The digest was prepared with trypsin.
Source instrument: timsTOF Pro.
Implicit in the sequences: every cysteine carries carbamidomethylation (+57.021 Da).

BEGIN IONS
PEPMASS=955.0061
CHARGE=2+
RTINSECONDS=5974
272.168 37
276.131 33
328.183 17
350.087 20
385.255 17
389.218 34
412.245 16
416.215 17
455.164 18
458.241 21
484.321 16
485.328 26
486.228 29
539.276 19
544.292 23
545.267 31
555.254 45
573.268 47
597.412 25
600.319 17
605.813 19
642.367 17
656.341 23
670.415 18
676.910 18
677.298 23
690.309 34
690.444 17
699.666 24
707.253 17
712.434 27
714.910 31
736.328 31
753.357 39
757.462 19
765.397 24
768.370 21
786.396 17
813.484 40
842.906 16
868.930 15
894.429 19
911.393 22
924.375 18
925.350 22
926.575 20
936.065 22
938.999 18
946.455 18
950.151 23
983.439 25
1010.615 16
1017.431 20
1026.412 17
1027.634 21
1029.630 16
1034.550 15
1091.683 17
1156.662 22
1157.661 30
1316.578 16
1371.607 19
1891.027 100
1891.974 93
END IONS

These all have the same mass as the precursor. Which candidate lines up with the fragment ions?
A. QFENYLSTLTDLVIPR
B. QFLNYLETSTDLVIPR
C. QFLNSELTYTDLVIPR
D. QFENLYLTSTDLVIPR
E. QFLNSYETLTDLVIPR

Chosen: E (QFLNSYETLTDLVIPR). b and y ions matched: 10 for A, 8 for B, 8 for C, 7 for D and 13 for E.

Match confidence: almost certain
Peak labels:
- b5-NH3, 573.268
- y7, 813.484
- b6, 753.357
- y2, 272.168
- b3, 389.218
- b2, 276.131
- b6-NH3, 736.328
- y10 M+1, 1157.661
- b4-NH3, 486.228
- y6, 712.434
- b8, 983.439
- y5, 597.412
- y10, 1156.662
- y9, 1027.634
- y8, 926.575
- y3, 385.255
- y4, 484.321